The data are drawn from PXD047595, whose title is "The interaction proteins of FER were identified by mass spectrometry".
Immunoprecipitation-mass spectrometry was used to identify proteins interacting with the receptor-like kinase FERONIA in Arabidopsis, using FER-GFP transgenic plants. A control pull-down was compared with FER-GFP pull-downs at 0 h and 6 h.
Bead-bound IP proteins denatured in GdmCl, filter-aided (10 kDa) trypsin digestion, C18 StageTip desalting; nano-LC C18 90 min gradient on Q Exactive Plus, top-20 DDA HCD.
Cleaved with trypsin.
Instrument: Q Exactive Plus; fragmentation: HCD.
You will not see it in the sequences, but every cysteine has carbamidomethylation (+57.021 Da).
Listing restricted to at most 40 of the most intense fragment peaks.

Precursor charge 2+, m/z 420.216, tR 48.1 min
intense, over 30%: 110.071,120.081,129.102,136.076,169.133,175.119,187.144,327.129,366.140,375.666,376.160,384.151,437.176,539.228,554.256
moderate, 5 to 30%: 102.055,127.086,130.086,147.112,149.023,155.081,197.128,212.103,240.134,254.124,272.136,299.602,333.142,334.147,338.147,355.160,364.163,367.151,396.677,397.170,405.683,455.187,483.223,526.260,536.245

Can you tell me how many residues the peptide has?
Residue count: 10.

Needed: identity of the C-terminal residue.
Alanine, written A.

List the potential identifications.
GPGGDVAPVA 98%

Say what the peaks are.
b5 at 384.15 | b7 at 554.26 | b5-18 at 366.14 | b7-18 at 536.25 | b6 at 483.22 | b3 at 212.10 | a7 at 526.26 | a2 at 127.09 | b2 at 155.08

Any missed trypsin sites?
None were missed.

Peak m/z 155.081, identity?
Identity of m/z 155.081: b2 - the first 2 residues (GP), charge 1+.